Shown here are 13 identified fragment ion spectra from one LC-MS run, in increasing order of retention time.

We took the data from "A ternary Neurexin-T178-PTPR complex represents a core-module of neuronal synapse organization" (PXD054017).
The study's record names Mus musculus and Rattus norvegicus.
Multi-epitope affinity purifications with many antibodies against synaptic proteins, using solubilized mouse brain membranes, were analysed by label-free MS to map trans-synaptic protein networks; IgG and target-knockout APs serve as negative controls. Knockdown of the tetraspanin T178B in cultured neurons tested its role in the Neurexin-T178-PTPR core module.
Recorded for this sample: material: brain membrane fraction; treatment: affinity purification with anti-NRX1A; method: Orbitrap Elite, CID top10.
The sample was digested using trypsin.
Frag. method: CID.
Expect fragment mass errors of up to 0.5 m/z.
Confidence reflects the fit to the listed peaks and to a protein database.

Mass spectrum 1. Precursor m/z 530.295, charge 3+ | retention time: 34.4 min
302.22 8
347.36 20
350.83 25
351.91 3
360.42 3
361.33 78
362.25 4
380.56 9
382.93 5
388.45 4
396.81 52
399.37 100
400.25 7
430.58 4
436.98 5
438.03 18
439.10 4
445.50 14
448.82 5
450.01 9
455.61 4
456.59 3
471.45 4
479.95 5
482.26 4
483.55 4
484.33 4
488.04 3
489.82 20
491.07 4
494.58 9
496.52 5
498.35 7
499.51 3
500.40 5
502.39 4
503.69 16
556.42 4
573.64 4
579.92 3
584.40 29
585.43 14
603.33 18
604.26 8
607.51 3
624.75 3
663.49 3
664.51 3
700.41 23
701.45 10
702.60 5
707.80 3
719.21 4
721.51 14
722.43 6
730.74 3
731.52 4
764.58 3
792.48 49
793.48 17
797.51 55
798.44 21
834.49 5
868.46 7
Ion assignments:
302.22 y5++
350.83 y6++
361.33 b6++
396.81 b7++
399.37 y7++
445.50 b8++ or y12+++
503.69 y9++
584.40 b5
585.43 b5 M+1
603.33 y5
604.26 y5 M+1
700.41 y6
701.45 y6 M+1
721.51 b6
722.43 b6 M+1
792.48 b7
793.48 b7 M+1
797.51 y7
798.44 y7 M+1
868.46 y8
Top candidate: RVQSLHAPPPSMIR (prob. 99%)
Formula: C69H117N23O18S; Share of listed intensity explained: 70%; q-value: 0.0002; Order not shown by the fragments: R1-L5, P10-R14

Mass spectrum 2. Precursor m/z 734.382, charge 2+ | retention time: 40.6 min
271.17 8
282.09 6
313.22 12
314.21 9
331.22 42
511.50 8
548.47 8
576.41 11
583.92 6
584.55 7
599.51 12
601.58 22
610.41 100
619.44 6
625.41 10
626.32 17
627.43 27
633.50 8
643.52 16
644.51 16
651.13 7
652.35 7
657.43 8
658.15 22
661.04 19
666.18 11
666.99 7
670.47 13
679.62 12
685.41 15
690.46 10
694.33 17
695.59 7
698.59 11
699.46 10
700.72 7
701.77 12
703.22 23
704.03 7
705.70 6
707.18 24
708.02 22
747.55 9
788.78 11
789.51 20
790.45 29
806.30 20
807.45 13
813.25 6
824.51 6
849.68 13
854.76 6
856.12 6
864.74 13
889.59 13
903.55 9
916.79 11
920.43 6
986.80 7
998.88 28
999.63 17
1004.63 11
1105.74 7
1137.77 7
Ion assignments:
313.22 y2-H2O
331.22 y2
511.50 y8++
548.47 b5
610.41 y10++
626.32 y5-H2O
627.43 y5-NH3
633.50 a6
644.51 y5
661.04 y11++
789.51 y6-H2O
790.45 y6-NH3
806.30 b7-H2O
824.51 b7
903.55 b8-H2O or y7-NH3
920.43 y7
1004.63 b9-H2O or y8-NH3
1137.77 b10
Top candidate: FTPTTIYPTDRR (prob. 99%)
Formula: C66H102N18O20; Share of listed intensity explained: 41%; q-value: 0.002; Order not shown by the fragments: P3-T4, I6-Y7, P8-D10

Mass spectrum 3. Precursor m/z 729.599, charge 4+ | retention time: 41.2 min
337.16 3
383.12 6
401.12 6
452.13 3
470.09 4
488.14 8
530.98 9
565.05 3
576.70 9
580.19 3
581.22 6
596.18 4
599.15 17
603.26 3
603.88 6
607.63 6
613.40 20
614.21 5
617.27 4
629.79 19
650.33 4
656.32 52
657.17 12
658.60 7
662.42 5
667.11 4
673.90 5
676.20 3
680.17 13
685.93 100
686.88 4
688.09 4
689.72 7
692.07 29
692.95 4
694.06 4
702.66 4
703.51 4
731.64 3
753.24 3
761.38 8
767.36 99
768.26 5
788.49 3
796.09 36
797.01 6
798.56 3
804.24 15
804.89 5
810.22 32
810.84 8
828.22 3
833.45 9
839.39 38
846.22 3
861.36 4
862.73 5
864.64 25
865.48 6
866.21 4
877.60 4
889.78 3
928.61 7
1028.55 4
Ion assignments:
383.12 b4-H2O
401.12 b4
488.14 b5
530.98 y17+++ or b10++
576.70 y18+++
599.15 b6-H2O
617.27 b6
656.32 y14++
685.93 y21+++
692.07 y15++
767.36 b14++ or y23+++
796.09 y17++
804.24 y24-H2O+++
810.22 y24+++
839.39 y25+++
861.36 b8
864.64 y18++
928.61 y19++
Top candidate: (pyro)-QSSDSELMAQQHHAASTGLASAAGPARPR (prob. 99%)
Formula: C119H191N41O43S; Share of listed intensity explained: 66%; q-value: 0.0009; Order not shown by the fragments: Q1-D4, L7-M8, A9-Q10, H13-A14, S16-R29

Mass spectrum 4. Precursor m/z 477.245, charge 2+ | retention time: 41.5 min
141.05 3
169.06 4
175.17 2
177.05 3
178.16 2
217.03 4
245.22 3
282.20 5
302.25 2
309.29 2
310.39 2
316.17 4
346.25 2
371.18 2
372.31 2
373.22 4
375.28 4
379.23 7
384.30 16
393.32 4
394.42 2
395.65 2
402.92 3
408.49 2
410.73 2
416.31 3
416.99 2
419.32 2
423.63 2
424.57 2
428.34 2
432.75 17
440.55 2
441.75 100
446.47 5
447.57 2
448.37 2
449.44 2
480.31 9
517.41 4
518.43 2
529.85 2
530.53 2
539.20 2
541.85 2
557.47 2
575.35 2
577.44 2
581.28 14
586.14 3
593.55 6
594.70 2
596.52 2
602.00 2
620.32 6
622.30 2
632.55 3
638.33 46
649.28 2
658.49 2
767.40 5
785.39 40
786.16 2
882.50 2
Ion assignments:
141.05 a2
169.06 b2
175.17 y1
316.17 b3
373.22 b4
379.23 y3
384.30 y7-H2O++
393.32 y7++
432.75 y8-H2O++
441.75 y8++
480.31 y4
581.28 y5
620.32 y6-H2O
638.33 y6
767.40 y7-H2O
785.39 y7
Top candidate: APFGTTGFR (prob. 99%)
Formula: C44H64N12O12; Share of listed intensity explained: 71%; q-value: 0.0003; Order not shown by the fragments: G7-F8

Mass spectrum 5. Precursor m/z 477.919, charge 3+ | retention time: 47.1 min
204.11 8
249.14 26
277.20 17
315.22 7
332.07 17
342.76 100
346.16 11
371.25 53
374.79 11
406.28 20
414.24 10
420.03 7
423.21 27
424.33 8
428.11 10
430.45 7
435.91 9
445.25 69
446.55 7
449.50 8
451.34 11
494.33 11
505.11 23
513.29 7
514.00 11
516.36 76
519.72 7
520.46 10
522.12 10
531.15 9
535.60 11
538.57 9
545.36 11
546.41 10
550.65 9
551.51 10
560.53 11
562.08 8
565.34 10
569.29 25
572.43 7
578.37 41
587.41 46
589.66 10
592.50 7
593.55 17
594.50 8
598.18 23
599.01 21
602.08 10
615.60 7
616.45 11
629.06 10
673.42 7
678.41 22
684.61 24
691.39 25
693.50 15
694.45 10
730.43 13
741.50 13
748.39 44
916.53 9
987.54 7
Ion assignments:
204.11 y2
249.14 a2
277.20 b2
315.22 y3-NH3
342.76 y7++
371.25 y8++
374.79 b7++
406.28 b3
414.24 b8-H2O++
423.21 b8++
435.91 y9++
445.25 y4
494.33 b10++
514.00 y11++
516.36 y5
578.37 y12++
587.41 y6
673.42 b6-H2O
691.39 b6
730.43 b7-H2O
741.50 y8
748.39 b7
916.53 b9
987.54 b10
Top candidate: YIEVGEGPAALQGK (prob. 99%)
Formula: C64H102N16O21; Share of listed intensity explained: 59%; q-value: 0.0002; Order not shown by the fragments: Y1-I2, V4-G5, L11-Q12, G13-K14

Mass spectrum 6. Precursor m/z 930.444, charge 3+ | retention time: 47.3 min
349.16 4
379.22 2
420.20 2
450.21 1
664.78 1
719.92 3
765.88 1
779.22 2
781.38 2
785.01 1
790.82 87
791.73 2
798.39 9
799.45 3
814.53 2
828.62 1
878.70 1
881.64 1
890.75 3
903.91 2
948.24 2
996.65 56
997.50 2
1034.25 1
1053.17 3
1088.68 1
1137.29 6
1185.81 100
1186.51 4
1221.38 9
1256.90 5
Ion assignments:
349.16 b3
420.20 b4
719.92 y12++
781.38 b8-NH3
790.82 y21+++ or y13-H2O++
798.39 b8
799.45 b8 M+1
814.53 y22+++
996.65 y17++
1053.17 y18++
1137.29 y20++
1185.81 y21++
1221.38 y22++
1256.90 y23++
Top candidate: NYAAPPAIPPAQC(cam)PPSTSWQQSHQR (prob. 90%)
Formula: C122H181N37O37S; Share of listed intensity explained: 91%; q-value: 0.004; Order not shown by the fragments: N1-Y2, P6-A7, P9-C13, P14-R25

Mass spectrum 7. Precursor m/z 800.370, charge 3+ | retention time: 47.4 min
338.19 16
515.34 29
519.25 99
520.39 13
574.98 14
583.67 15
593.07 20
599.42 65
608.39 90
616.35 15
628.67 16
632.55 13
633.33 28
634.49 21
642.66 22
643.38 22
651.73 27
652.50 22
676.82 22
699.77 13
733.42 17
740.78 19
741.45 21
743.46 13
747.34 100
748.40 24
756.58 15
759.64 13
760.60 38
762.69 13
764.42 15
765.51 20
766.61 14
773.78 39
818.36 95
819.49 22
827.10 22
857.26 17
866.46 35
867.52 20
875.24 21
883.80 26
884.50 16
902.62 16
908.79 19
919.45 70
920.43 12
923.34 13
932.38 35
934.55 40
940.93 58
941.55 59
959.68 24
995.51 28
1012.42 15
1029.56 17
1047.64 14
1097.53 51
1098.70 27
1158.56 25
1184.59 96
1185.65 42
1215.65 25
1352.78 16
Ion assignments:
519.25 y4
520.39 y4 M+1
593.07 b10++
608.39 y11++
632.55 b11-H2O++
633.33 y5
643.38 b5
651.73 y12++
676.82 b12++
733.42 y13++
740.78 b13++
747.34 y6
748.40 y6 M+1
818.36 y7
819.49 y7 M+1
827.10 b15++
883.80 b16++
919.45 y8
920.43 y8 M+1
934.55 b8
940.93 b17++
1047.64 y9
1097.53 b9
1098.70 b9 M+1
1184.59 b10
1185.65 b10 M+1
1215.65 y11
1352.78 b12
Top candidate: RATQWGSFYSPAQTANNPC(cam)SR (prob. 99%)
Formula: C102H151N33O33S; Share of listed intensity explained: 58%; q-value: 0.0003; Order not shown by the fragments: R1-W5, G6-F8, P11-A12, P18-R21

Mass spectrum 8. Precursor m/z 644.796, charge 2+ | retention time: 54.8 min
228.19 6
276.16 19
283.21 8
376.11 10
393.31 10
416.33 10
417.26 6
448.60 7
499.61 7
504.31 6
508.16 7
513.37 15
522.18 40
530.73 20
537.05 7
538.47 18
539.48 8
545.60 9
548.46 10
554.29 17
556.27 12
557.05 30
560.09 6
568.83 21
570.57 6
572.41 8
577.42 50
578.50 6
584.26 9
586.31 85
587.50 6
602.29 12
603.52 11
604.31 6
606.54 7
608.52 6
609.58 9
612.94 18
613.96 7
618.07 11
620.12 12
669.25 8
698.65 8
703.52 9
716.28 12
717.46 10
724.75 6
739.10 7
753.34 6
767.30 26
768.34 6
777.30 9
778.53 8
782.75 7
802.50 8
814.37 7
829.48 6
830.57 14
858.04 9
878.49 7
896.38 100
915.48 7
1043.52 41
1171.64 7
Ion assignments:
228.19 y2-H2O
376.11 y3-NH3
393.31 y3
504.31 y4-H2O
522.18 y4
577.42 b9-H2O++
586.31 b9++
602.29 b5-H2O
620.12 b5
669.25 y5
767.30 b6
768.34 b6 M+1
878.49 b7-H2O
896.38 b7
1043.52 b8
1171.64 b9
Top candidate: KQTDM(ox)FEFQV (prob. 99%)
Formula: C57H85N13O19S; Share of listed intensity explained: 47%; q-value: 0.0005; Order not shown by the fragments: K1-M5

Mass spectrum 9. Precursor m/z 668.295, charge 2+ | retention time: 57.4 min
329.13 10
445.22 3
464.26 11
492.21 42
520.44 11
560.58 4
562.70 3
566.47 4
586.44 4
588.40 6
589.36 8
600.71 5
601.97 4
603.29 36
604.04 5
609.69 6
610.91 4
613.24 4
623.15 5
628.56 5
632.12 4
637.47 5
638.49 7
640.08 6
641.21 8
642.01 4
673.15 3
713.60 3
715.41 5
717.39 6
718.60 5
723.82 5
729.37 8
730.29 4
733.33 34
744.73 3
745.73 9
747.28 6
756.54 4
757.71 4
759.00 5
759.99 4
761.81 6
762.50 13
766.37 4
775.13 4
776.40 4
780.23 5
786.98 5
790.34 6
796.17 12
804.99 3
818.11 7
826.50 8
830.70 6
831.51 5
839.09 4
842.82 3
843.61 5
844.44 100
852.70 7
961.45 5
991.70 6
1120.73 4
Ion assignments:
329.13 b3
464.26 a4
492.21 b4
589.36 b5
603.29 y5
715.41 b7-H2O
729.37 y7-H2O
730.29 y7-H2O M+1
733.33 b7
747.28 y7
826.50 y8-H2O
844.44 y8
Top candidate: AEQYPGSPDSWV (prob. 90%)
Formula: C60H82N14O21; Share of listed intensity explained: 50%; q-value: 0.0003; Order not shown by the fragments: A1-Q3, G6-S7, P8-V12

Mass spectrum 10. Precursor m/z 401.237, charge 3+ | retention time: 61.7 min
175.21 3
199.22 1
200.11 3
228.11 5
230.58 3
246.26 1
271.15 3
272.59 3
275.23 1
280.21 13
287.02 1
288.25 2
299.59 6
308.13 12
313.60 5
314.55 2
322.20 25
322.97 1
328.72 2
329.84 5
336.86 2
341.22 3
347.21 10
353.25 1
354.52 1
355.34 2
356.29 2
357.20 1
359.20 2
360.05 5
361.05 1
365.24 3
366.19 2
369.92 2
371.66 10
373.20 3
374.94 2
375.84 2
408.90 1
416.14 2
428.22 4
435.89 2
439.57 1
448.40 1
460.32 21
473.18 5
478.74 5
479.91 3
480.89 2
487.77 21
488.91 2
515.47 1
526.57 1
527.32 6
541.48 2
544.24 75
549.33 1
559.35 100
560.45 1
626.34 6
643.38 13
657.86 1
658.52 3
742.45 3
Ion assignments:
200.11 a2
272.59 b5++
280.21 y5++
322.20 b6++
329.84 y6++
341.22 b3-H2O
347.21 y3
365.24 y7++
371.66 b7++
428.22 b8++
460.32 y4
473.18 b4
487.77 y9++
544.24 b5 or y10++
559.35 y5
560.45 y5 M+1
643.38 b6
658.52 y6
742.45 b7
Top candidate: NLMNAVVLTVK (prob. 99%)
Formula: C53H96N14O15S; Share of listed intensity explained: 73%; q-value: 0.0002; Order not shown by the fragments: N1-L2, M3-N4, T9-K11

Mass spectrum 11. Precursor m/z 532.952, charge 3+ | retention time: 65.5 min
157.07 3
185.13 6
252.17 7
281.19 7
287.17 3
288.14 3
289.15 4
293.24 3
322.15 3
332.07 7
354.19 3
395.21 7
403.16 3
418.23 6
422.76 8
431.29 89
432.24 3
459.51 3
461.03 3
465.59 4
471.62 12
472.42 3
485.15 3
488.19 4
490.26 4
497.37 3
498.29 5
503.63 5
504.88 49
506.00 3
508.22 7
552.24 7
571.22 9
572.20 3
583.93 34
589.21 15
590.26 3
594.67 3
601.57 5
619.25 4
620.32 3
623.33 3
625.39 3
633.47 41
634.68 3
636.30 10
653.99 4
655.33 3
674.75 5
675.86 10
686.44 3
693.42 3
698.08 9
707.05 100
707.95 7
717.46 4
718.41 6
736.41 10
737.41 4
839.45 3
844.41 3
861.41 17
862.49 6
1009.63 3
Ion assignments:
157.07 a2
185.13 b2
332.07 b3
395.21 y3
431.29 y7++ or b4
504.88 y8++
508.22 y4
571.22 b6-H2O
572.20 b6-H2O M+1
583.93 y10++
589.21 b6
590.26 b6 M+1
619.25 y5-NH3
633.47 y11++
636.30 y5
698.08 y12-H2O++
707.05 y12++
736.41 b7
737.41 b7 M+1
861.41 y7
862.49 y7 M+1
Top candidate: ALFVSAFPQQLTM(ox)K (prob. 99%)
Formula: C74H117N17O20S; Share of listed intensity explained: 70%; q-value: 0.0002; Order not shown by the fragments: A1-L2, S5-A6, P8-Q9, T12-K14

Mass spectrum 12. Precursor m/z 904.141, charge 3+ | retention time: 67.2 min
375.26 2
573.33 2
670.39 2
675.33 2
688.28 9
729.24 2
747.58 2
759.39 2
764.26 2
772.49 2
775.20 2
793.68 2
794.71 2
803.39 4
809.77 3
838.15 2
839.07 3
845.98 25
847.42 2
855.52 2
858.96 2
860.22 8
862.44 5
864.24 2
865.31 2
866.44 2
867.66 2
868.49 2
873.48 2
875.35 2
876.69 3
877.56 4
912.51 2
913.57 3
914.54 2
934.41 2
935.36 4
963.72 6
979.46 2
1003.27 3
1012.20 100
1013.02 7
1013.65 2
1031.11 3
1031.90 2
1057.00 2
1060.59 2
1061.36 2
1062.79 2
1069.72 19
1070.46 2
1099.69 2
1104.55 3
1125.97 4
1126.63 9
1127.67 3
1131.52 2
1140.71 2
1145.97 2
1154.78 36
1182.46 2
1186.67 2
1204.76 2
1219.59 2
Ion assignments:
573.33 b6
688.28 b7
772.49 y8
935.36 y19++
963.72 y20++
1012.20 y21++
1069.72 y11 or y22++
1126.63 y12
1127.67 y12 M+1
1154.78 y24++
Top candidate: VGFVGLDPGAPDSTRDGALLIAGSEAPK (prob. 90%)
Formula: C119H192N32O40; Share of listed intensity explained: 55%; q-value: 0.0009; Order not shown by the fragments: V1-V4, G5-L6, A10-D16, G17-L20, I21-K28

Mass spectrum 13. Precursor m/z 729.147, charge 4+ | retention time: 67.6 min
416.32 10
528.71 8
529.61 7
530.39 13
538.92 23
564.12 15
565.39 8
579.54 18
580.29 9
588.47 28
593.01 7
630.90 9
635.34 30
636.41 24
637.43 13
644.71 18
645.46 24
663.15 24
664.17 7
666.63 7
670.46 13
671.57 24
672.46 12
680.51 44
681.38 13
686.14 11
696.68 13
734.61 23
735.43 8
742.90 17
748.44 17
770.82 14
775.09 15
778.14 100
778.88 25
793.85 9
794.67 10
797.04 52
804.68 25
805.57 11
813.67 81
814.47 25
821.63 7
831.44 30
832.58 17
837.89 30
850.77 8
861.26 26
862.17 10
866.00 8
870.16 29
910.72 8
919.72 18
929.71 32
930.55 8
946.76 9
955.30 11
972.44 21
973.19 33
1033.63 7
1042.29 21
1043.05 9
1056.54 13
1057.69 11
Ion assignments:
538.92 b10++
588.47 b11++ or y5-H2O
593.01 y11++
680.51 b13++
734.61 y13++ or y7
778.14 y14++
813.67 y15++
831.44 y8
832.58 y8 M+1
870.16 y16++
919.72 y17++
929.71 b17++
955.30 y18++
1042.29 b19++
1056.54 y10
1057.69 y10 M+1
Top candidate: QHTPNLQSVAVLASPWKPQPAGAFQLK (prob. 99%)
Formula: C134H209N37O36; Share of listed intensity explained: 40%; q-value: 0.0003; Order not shown by the fragments: Q1-V9, S14-W16, P18-Q19, P20-K27